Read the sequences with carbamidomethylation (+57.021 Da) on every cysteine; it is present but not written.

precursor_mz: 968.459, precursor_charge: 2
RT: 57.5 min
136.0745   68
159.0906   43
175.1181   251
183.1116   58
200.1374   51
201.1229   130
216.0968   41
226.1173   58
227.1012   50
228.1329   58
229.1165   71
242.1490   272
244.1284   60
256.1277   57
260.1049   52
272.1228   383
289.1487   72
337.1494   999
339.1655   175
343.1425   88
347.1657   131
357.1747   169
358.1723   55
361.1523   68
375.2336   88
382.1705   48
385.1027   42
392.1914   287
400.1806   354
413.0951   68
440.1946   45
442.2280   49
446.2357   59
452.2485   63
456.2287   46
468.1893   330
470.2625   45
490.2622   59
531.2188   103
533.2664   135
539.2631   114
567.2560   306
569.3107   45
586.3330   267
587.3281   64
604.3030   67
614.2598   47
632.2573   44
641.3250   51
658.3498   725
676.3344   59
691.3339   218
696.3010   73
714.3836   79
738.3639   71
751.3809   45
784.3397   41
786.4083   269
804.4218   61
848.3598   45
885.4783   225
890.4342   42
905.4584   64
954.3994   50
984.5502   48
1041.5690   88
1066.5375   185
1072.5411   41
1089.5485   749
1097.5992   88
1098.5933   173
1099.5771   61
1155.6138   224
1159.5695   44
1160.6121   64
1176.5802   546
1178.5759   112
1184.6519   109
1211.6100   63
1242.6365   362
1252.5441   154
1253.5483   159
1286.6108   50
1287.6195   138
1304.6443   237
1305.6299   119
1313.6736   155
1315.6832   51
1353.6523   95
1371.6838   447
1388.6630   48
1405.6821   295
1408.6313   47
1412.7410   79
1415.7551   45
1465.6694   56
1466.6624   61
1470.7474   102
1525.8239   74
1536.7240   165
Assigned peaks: 175.1181 y1 | 347.1657 y3 | 446.2357 y4 | 533.2664 y5 | 604.3030 y6 | 691.3339 y7 | 804.4218 y8 | 905.4584 y9 | 1089.5485 y11 | 1176.5802 y12 | 1304.6443 y13 | 1405.6821 y14 | 1536.7240 y15 | 272.1228 b2 | 400.1806 b3 | 531.2188 b4 | 786.4083 y8-H2O | 1287.6195 y13-NH3 | 1388.6630 y14-NH3 | 382.1705 b3-H2O | 614.2598 b5-H2O | 244.1284 a2 | 343.1425 internal QMT-H2O | 361.1523 internal QMT
Top hit: [Carbamyl]-DIQMTQSPSTLSASVGDR 85%; else something else 15%
Chemical formula: C77H130N24O32S
Theoretical neutral mass: 1934.9004 Da
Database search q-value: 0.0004
Neutral mass: 1934.903 Da

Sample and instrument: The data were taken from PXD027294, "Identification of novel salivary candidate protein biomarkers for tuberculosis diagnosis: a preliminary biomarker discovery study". The sample is from Homo sapiens. Saliva from people presenting with symptoms suggestive of tuberculosis was profiled by label-free shotgun proteomics to find candidate diagnostic protein biomarkers. Eleven confirmed TB cases were age-matched with eleven patients with other respiratory diseases, and pooled TB and non-TB samples were also run. Recorded for this sample: material: saliva. Digestion enzyme: trypsin. The instrument was Q Exactive, and the fragmentation method was HCD.